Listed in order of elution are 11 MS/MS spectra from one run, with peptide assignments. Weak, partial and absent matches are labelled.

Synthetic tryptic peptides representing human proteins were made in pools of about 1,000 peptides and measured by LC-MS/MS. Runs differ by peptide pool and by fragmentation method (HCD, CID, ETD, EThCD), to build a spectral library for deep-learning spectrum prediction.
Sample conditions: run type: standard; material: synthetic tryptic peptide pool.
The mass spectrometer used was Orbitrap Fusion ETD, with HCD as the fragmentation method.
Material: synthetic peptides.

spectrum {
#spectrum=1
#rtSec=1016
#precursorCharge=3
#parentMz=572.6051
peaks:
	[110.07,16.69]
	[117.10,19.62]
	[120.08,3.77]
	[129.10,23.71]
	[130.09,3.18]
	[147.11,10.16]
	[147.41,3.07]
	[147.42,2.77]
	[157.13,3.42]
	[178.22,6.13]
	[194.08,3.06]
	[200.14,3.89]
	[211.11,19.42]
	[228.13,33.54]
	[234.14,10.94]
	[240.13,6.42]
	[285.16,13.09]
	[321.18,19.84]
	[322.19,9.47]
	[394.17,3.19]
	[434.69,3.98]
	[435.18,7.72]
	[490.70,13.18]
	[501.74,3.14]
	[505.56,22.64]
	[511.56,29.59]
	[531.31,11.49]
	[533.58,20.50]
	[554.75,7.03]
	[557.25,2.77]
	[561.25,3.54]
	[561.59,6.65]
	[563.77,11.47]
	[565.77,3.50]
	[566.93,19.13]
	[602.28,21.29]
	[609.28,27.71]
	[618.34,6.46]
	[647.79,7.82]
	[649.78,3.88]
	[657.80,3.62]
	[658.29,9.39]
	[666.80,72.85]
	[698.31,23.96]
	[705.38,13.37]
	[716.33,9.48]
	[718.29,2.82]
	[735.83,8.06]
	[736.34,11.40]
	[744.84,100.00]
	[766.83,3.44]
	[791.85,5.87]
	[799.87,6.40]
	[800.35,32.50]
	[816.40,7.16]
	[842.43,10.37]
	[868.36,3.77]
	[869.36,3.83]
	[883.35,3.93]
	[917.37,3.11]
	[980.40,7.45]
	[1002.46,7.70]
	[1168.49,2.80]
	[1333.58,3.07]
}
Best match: VQGVN(deam)SQC(cam)HSSPISSK
Confidence: firm, 98%
Peak annotations: 110.07 is H immonium, 129.10 is y1-H2O, 130.09 is y1-NH3, 147.11 is y1, 200.14 is a2, 211.11 is b2-NH3, 228.13 is b2, 234.14 is y2, 285.16 is b3, 321.18 is y3, 322.19 is y3 M+1, 501.74 is y9++, 531.31 is y5, 557.25 is y10-NH3++, 565.77 is y10++, 566.93 is parent-NH3+++, 609.28 is y11++, 618.34 is y6, 657.80 is y12-H2O++, 658.29 is y12-NH3++, 666.80 is y12++, 705.38 is y7, 716.33 is y13++, 735.83 is y14-H2O++, 736.34 is y14-NH3++, 744.84 is y14++, 799.87 is y15-H2O++, 800.35 is y15-NH3++, 842.43 is y8, 1002.46 is y9

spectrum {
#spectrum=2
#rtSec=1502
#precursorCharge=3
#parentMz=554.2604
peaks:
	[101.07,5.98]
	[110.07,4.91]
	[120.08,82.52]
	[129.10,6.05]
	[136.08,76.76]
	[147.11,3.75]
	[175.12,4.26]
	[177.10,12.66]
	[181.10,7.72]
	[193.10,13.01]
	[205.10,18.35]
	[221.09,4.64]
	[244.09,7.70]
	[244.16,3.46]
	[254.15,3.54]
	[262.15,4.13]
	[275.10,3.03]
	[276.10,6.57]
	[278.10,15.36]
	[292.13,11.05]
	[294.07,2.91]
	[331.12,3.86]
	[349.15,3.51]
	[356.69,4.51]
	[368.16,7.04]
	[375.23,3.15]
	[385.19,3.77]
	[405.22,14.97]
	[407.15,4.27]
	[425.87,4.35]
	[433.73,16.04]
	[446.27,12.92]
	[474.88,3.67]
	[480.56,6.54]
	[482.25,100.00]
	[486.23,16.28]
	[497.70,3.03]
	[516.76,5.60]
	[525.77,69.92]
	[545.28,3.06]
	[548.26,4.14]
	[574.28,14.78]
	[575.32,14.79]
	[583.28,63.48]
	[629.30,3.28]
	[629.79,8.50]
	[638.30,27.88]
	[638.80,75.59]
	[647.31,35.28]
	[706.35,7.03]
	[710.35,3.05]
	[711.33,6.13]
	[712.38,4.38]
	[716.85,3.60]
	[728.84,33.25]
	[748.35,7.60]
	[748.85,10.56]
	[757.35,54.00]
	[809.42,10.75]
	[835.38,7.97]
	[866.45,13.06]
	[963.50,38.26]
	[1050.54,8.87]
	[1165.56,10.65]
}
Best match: FGYQDSPGPHEALSR
Confidence: firm, 99%
Peak annotations: 101.07 is Q immonium, 110.07 is H immonium, 120.08 is F immonium, 136.08 is Y immonium, 175.12 is y1, 177.10 is a2, 193.10 is GY-CO internal, 205.10 is b2, 221.09 is GY internal, 244.09 is QD internal, 262.15 is y2, 292.13 is YQ internal, 331.12 is QDS internal, 349.15 is GYQ internal, 356.69 is y6++, 368.16 is b3, 375.23 is y3, 405.22 is y7++, 407.15 is YQD internal, 433.73 is y8++, 446.27 is y4, 482.25 is y9++, 486.23 is y13+++, 516.76 is y10-H2O++, 525.77 is y10++, 548.26 is parent-H2O+++, 574.28 is y11-H2O++, 575.32 is y5, 583.28 is y11++, 638.30 is y12-H2O++, 638.80 is y12-NH3++, 647.31 is y12++, 712.38 is y6, 728.84 is y13++, 748.35 is y14-H2O++, 748.85 is y14-NH3++, 757.35 is y14++, 809.42 is y7, 866.45 is y8, 963.50 is y9, 1050.54 is y10, 1165.56 is y11

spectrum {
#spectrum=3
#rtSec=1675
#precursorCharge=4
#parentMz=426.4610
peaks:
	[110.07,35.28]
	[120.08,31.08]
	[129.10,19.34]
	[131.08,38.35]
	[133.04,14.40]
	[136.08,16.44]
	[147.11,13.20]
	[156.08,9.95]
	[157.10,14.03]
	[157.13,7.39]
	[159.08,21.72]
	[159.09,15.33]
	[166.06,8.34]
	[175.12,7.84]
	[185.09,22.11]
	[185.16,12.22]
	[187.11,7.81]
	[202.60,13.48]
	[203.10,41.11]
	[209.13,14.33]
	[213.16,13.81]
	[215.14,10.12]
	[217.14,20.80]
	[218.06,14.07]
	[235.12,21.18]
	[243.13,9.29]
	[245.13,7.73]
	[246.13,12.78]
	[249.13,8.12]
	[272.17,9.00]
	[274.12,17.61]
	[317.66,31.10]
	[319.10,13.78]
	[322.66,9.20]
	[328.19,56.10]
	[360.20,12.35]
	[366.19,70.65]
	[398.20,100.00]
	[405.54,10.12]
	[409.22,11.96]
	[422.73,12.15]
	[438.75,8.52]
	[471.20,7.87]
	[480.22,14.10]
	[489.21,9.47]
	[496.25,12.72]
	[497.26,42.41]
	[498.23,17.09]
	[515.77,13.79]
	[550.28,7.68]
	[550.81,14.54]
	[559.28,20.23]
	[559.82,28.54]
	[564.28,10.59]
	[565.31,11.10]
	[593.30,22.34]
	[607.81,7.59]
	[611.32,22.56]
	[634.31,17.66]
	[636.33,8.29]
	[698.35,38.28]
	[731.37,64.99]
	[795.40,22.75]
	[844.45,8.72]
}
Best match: TGC(cam)LGPSWLPHHQGR
Confidence: firm, 99%
Peak annotations: 110.07 is H immonium, 131.08 is a2, 133.04 is C(cam) immonium, 159.08 is b2, 159.09 is W immonium, 175.12 is y1, 249.13 is y4++, 317.66 is y5++, 319.10 is b3, 360.20 is y3, 366.19 is y6++, 405.54 is y10+++, 422.73 is y7++, 471.20 is b5-H2O, 489.21 is b5, 497.26 is y4, 515.77 is y8++, 550.28 is y9-H2O++, 559.28 is y9++, 607.81 is y10++, 634.31 is y5, 636.33 is y11++, 731.37 is y6, 844.45 is y7

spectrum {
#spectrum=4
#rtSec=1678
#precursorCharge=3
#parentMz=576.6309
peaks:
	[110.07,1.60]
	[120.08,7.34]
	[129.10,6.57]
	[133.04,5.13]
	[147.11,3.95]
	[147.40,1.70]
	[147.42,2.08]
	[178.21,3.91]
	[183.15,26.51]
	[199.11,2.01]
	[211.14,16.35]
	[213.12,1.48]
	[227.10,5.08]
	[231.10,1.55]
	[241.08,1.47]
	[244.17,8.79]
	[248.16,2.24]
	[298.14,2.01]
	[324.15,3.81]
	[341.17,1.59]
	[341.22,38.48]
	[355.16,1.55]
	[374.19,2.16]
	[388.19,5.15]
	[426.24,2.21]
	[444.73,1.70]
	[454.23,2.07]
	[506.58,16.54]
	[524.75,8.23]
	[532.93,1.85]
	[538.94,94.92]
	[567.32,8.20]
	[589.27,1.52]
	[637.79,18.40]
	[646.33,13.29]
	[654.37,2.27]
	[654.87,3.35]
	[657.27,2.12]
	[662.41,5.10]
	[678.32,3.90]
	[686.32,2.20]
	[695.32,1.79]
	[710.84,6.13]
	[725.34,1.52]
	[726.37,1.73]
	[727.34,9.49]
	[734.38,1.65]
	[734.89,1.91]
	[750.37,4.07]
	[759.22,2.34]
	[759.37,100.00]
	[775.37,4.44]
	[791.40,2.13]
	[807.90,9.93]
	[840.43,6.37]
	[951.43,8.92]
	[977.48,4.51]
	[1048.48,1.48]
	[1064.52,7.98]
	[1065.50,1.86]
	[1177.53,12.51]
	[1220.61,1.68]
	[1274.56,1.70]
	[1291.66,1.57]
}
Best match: LPPEAGVSHLC(cam)PEPPK
Confidence: firm, 99%
Peak annotations: 110.07 is H immonium, 129.10 is y1-H2O, 133.04 is C(cam) immonium, 147.11 is y1, 183.15 is a2, 199.11 is PE-CO internal, 211.14 is b2, 227.10 is PE internal, 244.17 is y2, 298.14 is PEA internal, 324.15 is PPE internal, 341.22 is y3, 355.16 is PEAG internal, 444.73 is b9++, 454.23 is PEAGV internal, 506.58 is y14+++, 538.94 is y15+++, 567.32 is y5, 646.33 is y12++, 710.84 is y13++, 727.34 is y6, 750.37 is y14-H2O++, 759.37 is y14++, 791.40 is b15++, 807.90 is y15++, 840.43 is y7, 977.48 is y8, 1064.52 is y9, 1065.50 is y9 M+1, 1220.61 is y11, 1291.66 is y12

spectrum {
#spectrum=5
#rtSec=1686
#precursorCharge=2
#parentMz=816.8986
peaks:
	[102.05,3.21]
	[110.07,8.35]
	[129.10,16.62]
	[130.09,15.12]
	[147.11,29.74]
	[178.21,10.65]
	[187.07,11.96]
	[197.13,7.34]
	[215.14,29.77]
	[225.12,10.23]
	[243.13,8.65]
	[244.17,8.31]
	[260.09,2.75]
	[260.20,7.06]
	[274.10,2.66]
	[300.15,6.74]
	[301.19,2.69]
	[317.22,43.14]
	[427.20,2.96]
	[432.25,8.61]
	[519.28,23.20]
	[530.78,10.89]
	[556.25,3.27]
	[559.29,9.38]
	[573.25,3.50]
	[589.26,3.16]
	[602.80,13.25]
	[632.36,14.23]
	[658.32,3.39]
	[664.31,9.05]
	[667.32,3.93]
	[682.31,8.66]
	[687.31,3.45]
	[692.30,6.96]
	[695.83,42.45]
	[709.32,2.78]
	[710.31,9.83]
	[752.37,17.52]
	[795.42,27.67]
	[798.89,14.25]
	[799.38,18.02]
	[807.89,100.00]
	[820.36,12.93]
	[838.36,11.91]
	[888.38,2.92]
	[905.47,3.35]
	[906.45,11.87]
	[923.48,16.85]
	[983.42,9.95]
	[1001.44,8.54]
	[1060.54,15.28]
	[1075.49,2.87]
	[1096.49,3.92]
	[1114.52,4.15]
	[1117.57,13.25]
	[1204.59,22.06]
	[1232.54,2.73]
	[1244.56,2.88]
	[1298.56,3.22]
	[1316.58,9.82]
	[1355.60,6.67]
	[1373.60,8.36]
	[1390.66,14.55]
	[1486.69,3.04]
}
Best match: ELGESGHQYLSDGLK
Confidence: firm, 99%
Peak annotations: 102.05 is a1, 110.07 is H immonium, 129.10 is y1-H2O, 130.09 is y1-NH3, 147.11 is y1, 187.07 is GE internal, 215.14 is a2, 225.12 is b2-H2O, 243.13 is b2, 260.09 is SDG internal, 260.20 is y2, 274.10 is GES internal, 300.15 is b3, 317.22 is y3, 432.25 is y4, 519.28 is y5, 530.78 is y9++, 559.29 is y10++, 573.25 is b6, 602.80 is y11++, 632.36 is y6, 658.32 is y12-H2O++, 667.32 is y12++, 682.31 is a7, 687.31 is b13++, 692.30 is b7-H2O, 695.83 is y13++, 710.31 is b7, 752.37 is y14++, 795.42 is y7, 807.89 is parent-H2O++, 820.36 is b8-H2O, 838.36 is b8, 905.47 is y8-H2O, 906.45 is y8-NH3, 923.48 is y8, 983.42 is b9-H2O, 1001.44 is b9, 1060.54 is y9, 1096.49 is b10-H2O, 1114.52 is b10, 1117.57 is y10, 1204.59 is y11, 1298.56 is b12-H2O, 1316.58 is b12, 1355.60 is b13-H2O, 1373.60 is b13, 1390.66 is y13, 1486.69 is b14

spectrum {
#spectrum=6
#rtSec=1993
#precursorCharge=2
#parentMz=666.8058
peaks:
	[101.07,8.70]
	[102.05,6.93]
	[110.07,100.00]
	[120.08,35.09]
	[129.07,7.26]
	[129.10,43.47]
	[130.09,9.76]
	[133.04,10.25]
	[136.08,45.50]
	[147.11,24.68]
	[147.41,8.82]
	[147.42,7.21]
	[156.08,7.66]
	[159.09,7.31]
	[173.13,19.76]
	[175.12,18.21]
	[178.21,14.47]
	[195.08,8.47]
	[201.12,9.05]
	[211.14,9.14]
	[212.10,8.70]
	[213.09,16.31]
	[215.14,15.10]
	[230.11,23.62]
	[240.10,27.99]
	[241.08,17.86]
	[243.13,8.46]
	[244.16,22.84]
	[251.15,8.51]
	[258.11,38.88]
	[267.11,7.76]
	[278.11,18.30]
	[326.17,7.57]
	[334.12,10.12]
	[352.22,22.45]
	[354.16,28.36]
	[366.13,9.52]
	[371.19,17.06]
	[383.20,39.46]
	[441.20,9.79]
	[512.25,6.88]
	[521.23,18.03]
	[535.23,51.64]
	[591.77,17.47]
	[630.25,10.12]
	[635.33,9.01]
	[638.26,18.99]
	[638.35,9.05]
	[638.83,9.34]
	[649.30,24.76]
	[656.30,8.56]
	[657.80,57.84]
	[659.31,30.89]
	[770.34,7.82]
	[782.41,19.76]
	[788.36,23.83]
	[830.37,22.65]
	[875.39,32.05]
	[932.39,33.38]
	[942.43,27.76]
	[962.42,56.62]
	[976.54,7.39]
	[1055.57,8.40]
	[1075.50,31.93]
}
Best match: QELSSEFEHLN
Confidence: firm, 99%
Peak annotations: 101.07 is a1, 102.05 is E immonium, 110.07 is H immonium, 120.08 is F immonium, 173.13 is LS-CO internal, 201.12 is LS internal, 215.14 is EL-CO internal, 230.11 is a2, 240.10 is b2-H2O, 241.08 is b2-NH3, 243.13 is EL internal, 251.15 is HL internal, 258.11 is b2, 267.11 is EH internal, 354.16 is b3-NH3, 371.19 is b3, 383.20 is y3, 441.20 is b4-NH3, 512.25 is y4, 535.23 is b9-H2O++, 591.77 is b10-H2O++, 656.30 is b6-H2O, 657.80 is parent-H2O++, 659.31 is y5, 770.34 is y6-H2O, 788.36 is y6, 875.39 is y7, 932.39 is b8-H2O, 962.42 is y8, 1075.50 is y9

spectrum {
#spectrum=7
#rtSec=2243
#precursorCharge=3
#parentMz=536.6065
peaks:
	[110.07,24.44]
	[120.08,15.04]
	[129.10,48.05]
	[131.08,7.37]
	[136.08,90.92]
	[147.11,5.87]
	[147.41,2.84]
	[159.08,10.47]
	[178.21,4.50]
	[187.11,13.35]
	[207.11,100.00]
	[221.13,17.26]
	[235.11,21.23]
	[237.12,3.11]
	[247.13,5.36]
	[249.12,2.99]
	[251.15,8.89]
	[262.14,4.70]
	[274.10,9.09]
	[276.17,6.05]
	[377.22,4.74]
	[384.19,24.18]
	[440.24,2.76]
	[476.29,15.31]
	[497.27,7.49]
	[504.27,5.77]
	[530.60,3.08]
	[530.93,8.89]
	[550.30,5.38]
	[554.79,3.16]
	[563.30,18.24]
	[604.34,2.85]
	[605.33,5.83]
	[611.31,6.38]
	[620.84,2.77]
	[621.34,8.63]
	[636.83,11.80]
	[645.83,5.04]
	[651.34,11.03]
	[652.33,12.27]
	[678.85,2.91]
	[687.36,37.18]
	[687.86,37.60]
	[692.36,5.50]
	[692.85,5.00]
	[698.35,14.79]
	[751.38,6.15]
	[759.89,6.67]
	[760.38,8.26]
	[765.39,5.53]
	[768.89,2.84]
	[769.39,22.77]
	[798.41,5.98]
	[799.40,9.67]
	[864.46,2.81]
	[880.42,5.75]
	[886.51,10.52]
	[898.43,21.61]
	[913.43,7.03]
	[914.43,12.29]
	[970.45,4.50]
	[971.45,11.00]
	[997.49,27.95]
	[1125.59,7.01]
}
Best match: AYTFKVEASNLHLD
Confidence: firm, 99%
Peak annotations: 110.07 is H immonium, 120.08 is F immonium, 131.08 is AS-CO internal, 136.08 is Y immonium, 159.08 is AS internal, 207.11 is a2, 221.13 is TF-CO internal, 235.11 is b2, 247.13 is y2, 249.12 is TF internal, 251.15 is LH internal, 276.17 is FK internal, 377.22 is TFK internal, 384.19 is y3, 476.29 is TFKV internal, 497.27 is y4, 530.60 is parent-H2O+++, 530.93 is parent-NH3+++, 554.79 is y10-NH3++, 563.30 is y10++, 611.31 is b5, 636.83 is y11++, 678.85 is y12-NH3++, 687.36 is y12++, 687.86 is y12++ M+1, 698.35 is y6, 751.38 is y7-H2O, 759.89 is y13-H2O++, 760.38 is y13-NH3++, 768.89 is y13++, 769.39 is y7, 880.42 is y8-H2O, 898.43 is y8, 997.49 is b9, 1125.59 is y10

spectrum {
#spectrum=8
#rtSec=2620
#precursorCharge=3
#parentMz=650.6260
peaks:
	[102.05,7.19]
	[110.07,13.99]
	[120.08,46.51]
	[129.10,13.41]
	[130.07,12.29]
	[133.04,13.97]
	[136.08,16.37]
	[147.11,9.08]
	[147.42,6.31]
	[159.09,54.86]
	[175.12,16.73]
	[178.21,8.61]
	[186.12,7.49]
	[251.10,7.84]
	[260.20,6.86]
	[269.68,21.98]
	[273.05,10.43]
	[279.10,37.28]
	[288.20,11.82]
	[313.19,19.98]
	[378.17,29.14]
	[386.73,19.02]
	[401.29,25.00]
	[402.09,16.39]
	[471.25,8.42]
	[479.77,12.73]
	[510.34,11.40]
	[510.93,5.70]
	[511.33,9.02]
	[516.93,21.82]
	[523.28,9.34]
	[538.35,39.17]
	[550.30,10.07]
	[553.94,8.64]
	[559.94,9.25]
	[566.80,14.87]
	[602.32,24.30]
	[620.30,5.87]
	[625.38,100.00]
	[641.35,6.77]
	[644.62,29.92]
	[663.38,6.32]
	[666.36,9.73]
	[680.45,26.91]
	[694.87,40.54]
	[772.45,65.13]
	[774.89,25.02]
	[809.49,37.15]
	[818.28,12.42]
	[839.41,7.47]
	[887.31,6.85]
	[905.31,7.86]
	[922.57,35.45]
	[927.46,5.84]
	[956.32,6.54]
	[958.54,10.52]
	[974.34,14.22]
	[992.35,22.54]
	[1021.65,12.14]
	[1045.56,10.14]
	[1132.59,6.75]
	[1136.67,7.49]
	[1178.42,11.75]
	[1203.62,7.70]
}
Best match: C(pyrocam)EEC(cam)GKASSWFSHLIR
Confidence: fair, 75%
Peak annotations: 102.05 is E immonium, 110.07 is H immonium, 120.08 is F immonium, 133.04 is C(cam) immonium, 159.09 is W immonium, 175.12 is y1, 186.12 is GK internal, 269.68 is y4++, 273.05 is b2, 288.20 is y2, 313.19 is y5++, 386.73 is y6++, 401.29 is y3, 402.09 is b3, 471.25 is y7-NH3++, 479.77 is y7++, 516.93 is y13+++, 523.28 is y8++, 538.35 is y4, 559.94 is y14+++, 566.80 is y9++, 602.32 is y10++, 625.38 is y5, 644.62 is parent-H2O+++, 666.36 is y11++, 694.87 is y12++, 772.45 is y6, 774.89 is y13++, 818.28 is b7, 839.41 is y14++, 887.31 is b8-H2O, 905.31 is b8, 958.54 is y7, 974.34 is b9-H2O, 992.35 is b9, 1045.56 is y8, 1132.59 is y9, 1178.42 is b10, 1203.62 is y10

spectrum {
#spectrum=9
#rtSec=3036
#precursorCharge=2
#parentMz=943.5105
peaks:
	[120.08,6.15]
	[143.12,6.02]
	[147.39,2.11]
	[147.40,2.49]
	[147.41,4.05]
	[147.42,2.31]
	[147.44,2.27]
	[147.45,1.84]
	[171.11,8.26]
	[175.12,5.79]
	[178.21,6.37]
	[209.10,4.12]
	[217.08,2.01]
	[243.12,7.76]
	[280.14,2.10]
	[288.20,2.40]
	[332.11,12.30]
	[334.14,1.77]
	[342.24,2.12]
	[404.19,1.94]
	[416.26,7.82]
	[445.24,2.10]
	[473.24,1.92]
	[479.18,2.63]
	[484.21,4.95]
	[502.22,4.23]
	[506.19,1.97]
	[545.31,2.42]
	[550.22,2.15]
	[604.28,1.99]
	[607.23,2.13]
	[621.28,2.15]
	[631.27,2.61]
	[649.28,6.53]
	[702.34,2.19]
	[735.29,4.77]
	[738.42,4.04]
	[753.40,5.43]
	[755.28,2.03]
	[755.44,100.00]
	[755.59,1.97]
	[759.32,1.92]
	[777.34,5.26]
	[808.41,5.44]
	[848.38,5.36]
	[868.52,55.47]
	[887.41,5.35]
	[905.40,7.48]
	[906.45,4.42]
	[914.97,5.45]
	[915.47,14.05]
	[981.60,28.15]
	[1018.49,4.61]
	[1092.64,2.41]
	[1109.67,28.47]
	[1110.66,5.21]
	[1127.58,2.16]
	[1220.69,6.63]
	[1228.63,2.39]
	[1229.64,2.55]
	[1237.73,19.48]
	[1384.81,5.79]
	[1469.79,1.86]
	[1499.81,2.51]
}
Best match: AVTDDFQQILPIEQLR
Confidence: good, 90%
Peak annotations: 120.08 is F immonium, 143.12 is a2, 171.11 is b2, 175.12 is y1, 217.08 is TD internal, 288.20 is y2, 332.11 is TDD internal, 404.19 is FQQ internal, 416.26 is y3, 479.18 is TDDF internal, 484.21 is b5-H2O, 502.22 is b5, 506.19 is DDFQ internal, 545.31 is y4, 621.28 is a6, 631.27 is b6-H2O, 649.28 is b6, 738.42 is y6-NH3, 755.44 is y6, 759.32 is b7-H2O, 777.34 is b7, 868.52 is y7, 887.41 is b8-H2O, 905.40 is b8, 981.60 is y8, 1018.49 is b9, 1092.64 is y9-NH3, 1109.67 is y9, 1110.66 is y9 M+1, 1220.69 is y10-NH3, 1228.63 is b11, 1229.64 is b11 M+1, 1237.73 is y10, 1384.81 is y11, 1499.81 is y12

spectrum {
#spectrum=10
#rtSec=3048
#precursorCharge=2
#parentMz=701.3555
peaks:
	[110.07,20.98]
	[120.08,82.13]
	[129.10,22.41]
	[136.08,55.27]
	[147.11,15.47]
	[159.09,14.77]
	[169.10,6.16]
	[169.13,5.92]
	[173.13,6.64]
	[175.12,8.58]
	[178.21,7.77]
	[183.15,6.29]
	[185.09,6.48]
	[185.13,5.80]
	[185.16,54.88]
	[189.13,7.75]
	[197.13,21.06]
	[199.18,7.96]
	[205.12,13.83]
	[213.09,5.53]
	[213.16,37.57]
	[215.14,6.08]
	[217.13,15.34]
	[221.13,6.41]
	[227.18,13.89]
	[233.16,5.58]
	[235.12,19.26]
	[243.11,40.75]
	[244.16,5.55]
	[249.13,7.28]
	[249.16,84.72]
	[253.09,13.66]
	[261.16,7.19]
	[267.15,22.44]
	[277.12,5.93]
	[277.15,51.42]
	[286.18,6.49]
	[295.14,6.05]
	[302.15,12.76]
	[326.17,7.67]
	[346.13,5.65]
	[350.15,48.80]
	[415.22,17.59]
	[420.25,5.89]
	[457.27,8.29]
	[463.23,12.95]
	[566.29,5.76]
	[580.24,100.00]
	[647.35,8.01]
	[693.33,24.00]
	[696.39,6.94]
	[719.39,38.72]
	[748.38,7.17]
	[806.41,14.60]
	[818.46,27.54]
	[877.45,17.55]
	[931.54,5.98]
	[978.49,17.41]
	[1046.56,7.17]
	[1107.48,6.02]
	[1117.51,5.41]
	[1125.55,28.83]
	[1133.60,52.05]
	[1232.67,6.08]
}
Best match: YLFTALLPHDPD
Confidence: firm, 99%
Peak annotations: 110.07 is H immonium, 120.08 is F immonium, 136.08 is Y immonium, 185.13 is AL internal, 199.18 is LL-CO internal, 213.09 is y2-H2O, 221.13 is FT-CO internal, 227.18 is LL internal, 233.16 is LF-CO internal, 235.12 is PH internal, 249.13 is FT internal, 249.16 is a2, 253.09 is HD internal, 261.16 is LF internal, 277.15 is b2, 286.18 is TAL internal, 346.13 is y3, 350.15 is PHD internal, 463.23 is LPHD internal, 580.24 is y5, 693.33 is y6, 806.41 is y7, 877.45 is y8, 978.49 is y9, 1125.55 is y10

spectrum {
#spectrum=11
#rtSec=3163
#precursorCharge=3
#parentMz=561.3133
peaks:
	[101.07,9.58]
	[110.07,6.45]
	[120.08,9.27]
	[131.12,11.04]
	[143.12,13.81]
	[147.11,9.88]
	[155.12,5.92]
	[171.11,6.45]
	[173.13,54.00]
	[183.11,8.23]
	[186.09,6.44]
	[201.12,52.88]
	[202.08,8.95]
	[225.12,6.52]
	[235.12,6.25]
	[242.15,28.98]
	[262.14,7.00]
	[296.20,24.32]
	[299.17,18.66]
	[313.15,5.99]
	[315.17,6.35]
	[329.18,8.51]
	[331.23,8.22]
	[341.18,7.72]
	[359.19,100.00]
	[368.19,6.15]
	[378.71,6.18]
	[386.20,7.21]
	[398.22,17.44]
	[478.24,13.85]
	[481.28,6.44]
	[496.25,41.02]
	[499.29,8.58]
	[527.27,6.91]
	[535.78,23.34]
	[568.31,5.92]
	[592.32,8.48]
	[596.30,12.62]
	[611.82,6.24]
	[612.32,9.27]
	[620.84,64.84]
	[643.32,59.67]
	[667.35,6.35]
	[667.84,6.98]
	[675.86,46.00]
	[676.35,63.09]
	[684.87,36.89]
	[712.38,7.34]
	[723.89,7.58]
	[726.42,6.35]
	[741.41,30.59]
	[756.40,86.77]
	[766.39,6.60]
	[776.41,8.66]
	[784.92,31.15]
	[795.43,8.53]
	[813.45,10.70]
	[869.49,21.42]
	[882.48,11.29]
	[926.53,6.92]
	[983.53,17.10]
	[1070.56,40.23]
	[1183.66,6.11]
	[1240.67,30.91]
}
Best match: LSLQGLSNILFHPDK
Confidence: firm, 99%
Peak annotations: 101.07 is Q immonium, 110.07 is H immonium, 120.08 is F immonium, 143.12 is GL-CO internal, 147.11 is y1, 171.11 is GL internal, 173.13 is a2, 183.11 is b2-H2O, 186.09 is QG internal, 201.12 is b2, 202.08 is SN internal, 235.12 is HP internal, 242.15 is LQ internal, 262.14 is y2, 296.20 is b3-H2O, 299.17 is LQG internal, 313.15 is y5-H2O++, 315.17 is LSN internal, 329.18 is SLQ internal, 341.18 is y3-H2O, 359.19 is y3, 378.71 is y6++, 386.20 is SLQG internal, 398.22 is LFH internal, 478.24 is y4-H2O, 481.28 is b5-H2O, 496.25 is y4, 499.29 is b5, 527.27 is y9-NH3++, 535.78 is y9++, 592.32 is y10++, 612.32 is y11-NH3++, 620.84 is y11++, 643.32 is y5, 675.86 is y12-H2O++, 676.35 is y12-NH3++, 684.87 is y12++, 741.41 is y13++, 756.40 is y6, 776.41 is y14-NH3++, 784.92 is y14++, 795.43 is b8-H2O, 813.45 is b8, 869.49 is y7, 926.53 is b9, 983.53 is y8, 1070.56 is y9, 1240.67 is y11